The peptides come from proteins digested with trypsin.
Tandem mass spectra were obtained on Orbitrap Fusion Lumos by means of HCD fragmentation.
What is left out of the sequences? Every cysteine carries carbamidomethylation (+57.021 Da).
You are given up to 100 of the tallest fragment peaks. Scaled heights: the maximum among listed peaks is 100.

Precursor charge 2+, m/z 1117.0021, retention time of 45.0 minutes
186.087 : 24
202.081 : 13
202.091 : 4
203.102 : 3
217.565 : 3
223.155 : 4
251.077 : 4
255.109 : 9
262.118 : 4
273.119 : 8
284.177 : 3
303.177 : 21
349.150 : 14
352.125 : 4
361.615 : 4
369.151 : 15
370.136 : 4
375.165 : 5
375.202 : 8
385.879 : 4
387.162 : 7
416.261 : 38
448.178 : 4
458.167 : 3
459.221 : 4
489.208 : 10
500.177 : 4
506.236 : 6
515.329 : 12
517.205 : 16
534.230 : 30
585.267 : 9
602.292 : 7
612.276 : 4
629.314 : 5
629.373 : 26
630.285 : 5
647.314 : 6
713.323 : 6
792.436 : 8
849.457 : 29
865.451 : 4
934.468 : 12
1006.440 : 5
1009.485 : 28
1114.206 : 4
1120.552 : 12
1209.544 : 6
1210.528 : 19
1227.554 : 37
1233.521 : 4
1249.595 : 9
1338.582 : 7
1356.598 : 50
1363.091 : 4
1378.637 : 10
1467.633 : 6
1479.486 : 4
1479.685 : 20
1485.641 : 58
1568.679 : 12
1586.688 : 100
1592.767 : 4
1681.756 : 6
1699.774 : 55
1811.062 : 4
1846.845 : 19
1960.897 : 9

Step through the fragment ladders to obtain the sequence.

Precursor: m/z 1117.0021; charge: 2+; neutral mass: 2231.990 Da.

In the y series, reading runs from the C-terminus and begins at water plus a proton (19.018):
y2 303.177: +284.159 = maybe Q + R; order not shown
y3 416.261: +113.084 = L/I
y4 515.329: +99.068 = V
y5 629.373: +114.044 = N
y6 792.436: +163.063 = Y
y7 849.457: +57.021 = G
y8 1009.485: +160.028 = C(+57.02)
y? 1227.554: +218.069 = maybe A + M(+15.99), or M + S; order not shown
y? 1356.598: +129.044 = E
y? 1485.641: +129.043 = E
y? 1586.688: +101.047 = T
y? 1699.774: +113.086 = L/I
y? 1846.845: +147.071 = F
y? 1960.897: +114.052 = N
MH+ exceeds the last y ion by 272.10, corresponding to unidentified residues

The b ions, taken from the N-terminus, build up from a proton (1.007):
b2 186.087: +185.080 = maybe A + N, or G + Q; order not shown
b3 273.119: +87.032 = S
b4 387.162: +114.043 = N
b5 534.230: +147.068 = F
b6 647.314: +113.084 = L/I
b? 1006.440: +359.126 = unidentified residues

These steps get as far as [185.080 Da]SNFLTEE[218.069 Da]CGYNVL[284.159 Da], leaving the gaps open. L is written for L/I.

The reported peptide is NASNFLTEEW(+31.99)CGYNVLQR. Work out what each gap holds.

185.080 Da is NA, whose residues add up to 185.080.
218.069 Da is W(+31.99), whose residues add up to 218.069.
284.159 Da is QR, whose residues add up to 284.160.
Calculated mass 2231.991 Da; observed 2231.990 Da.

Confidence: high, 90%
Ions assigned:
186.087 → b2
202.081 → internal SN
255.109 → b3-H2O
262.118 → internal NF
273.119 → b3
303.177 → y2
349.150 → internal SNF
369.151 → b4-H2O
370.136 → b4-NH3
375.202 → internal NFL
387.162 → b4
416.261 → y3
506.236 → a5
515.329 → y4
517.205 → b5-NH3
534.230 → b5
629.373 → y5
630.285 → b6-NH3
647.314 → b6
792.436 → y6
849.457 → y7
1006.440 → b9
1009.485 → y8
1210.528 → y9-NH3
1227.554 → y9
1338.582 → y10-H2O
1356.598 → y10
1467.633 → y11-H2O
1485.641 → y11
1568.679 → y12-H2O
1586.688 → y12
1681.756 → y13-H2O
1699.774 → y13
1846.845 → y14
1960.897 → y15